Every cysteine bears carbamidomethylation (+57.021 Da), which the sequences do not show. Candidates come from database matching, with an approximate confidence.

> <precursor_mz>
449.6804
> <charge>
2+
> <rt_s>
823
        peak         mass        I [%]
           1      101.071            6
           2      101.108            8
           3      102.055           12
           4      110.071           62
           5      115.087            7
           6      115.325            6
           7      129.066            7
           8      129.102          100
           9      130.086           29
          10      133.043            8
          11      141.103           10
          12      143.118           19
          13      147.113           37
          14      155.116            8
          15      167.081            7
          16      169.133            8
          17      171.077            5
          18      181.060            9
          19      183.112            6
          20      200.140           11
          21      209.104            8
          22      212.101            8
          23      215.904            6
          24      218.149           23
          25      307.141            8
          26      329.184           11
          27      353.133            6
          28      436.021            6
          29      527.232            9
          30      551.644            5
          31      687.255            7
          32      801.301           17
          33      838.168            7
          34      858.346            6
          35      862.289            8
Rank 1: PNCGYCK (confidence 0.99)
PTMs: only the fixed ones | Explained intensity: 46% | Backbone bonds with an ion: 5 of 6 | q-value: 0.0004 | From protein: Thiol:disulfide interchange protein (dsbC, Q1LIG4) | Residues: 139-145 | Precursor neutral mass: 897.346 Da | Residues whose order the peaks leave open: G4-Y5
Ion assignments: y1+ 147.113 | y2+ 307.141 | y4+ 527.232 | y5+ 687.255 | y6+ 801.301 | b2+ 212.101 | y1-H2O+ 129.102 | y1-NH3+ 130.086 | K immonium 101.108 | C(cam) immonium 133.043

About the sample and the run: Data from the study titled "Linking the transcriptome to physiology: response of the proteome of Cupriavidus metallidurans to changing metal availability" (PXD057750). This one is from Cupriavidus metallidurans CH34. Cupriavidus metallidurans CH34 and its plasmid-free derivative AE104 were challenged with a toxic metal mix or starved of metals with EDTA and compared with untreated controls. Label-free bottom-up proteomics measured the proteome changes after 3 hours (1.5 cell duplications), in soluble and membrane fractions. Ultrasonication, ultracentrifugation into soluble and membrane fractions, SP3 digestion with trypsin/Lys-C, C18 cleanup; 180 min nanoLC gradient, Orbitrap Exploris 480 with FAIMS, label-free. The sample: medium: Tris-buffered mineral salt medium with sodium gluconate. The digesting enzyme was trypsin. How were the spectra acquired? On Orbitrap Exploris 480, using HCD.